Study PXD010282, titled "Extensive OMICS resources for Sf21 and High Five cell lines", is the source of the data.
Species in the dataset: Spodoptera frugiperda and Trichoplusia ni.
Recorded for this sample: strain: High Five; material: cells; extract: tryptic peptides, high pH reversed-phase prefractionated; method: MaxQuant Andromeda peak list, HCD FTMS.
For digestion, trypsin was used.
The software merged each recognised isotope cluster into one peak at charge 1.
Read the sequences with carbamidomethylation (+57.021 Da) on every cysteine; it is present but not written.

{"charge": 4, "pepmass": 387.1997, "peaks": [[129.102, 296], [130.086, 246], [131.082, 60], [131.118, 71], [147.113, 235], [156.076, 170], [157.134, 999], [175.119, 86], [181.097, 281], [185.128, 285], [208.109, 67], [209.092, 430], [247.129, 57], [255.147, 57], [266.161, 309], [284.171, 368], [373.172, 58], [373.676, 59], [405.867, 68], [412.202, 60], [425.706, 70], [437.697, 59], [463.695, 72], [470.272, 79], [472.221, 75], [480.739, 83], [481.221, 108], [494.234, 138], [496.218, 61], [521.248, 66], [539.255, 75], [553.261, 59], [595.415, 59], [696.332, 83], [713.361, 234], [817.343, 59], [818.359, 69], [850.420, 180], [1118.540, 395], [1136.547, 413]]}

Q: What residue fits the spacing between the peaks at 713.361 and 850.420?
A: Here the gap is 137.059, a match for histidine (H) with its residue mass of 137.059.

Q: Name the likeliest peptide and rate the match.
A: {"ALQPGTQHNESVHK": "very high"}

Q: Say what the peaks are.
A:
y1 147.113
y2 284.171
y4 470.272
y6 713.361
y7 850.420
y7 2+ 425.706
y10 1136.547
b2 185.128
y1-H2O 129.102
y1-NH3 130.086
y2-H2O 266.161
y6-NH3 696.332
y8-H2O 2+ 480.739
y8-NH3 2+ 481.221
y10-H2O 1118.540
a2 157.134
int. PGTQH 521.248

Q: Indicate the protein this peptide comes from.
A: Negative elongation factor B (LOC118266036, A0A2H1WV41, Spodoptera frugiperda), residues 534 to 547 (other genes whose proteins hold it: 1).

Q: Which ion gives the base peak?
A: Assignment for m/z 157.134: a2, i.e. the first 2 residues (AL), charge 1+, minus CO.

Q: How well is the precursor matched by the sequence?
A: The calculated value is m/z 387.1997, and the resulting error is +0.1 ppm.